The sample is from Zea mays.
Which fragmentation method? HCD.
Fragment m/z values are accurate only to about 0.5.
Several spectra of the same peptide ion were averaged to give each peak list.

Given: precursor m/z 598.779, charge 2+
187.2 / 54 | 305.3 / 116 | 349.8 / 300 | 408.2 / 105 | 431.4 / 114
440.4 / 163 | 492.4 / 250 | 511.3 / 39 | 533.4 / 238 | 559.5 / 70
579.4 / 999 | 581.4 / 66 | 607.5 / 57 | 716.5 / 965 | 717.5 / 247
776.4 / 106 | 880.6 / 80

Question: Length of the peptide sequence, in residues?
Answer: 10 residues in total.

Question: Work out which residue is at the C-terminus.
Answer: It is arginine (R).

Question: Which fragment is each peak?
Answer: y2-NH3 305.3, y6-H2O^2 349.8, y7-H2O^2 431.4, y7^2 440.4, y4 492.4, y9^2 533.4, y5 579.4, y6 716.5, y6 M+1 717.5, b7 776.4

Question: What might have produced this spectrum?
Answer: MDAYHSAVFR (0.99)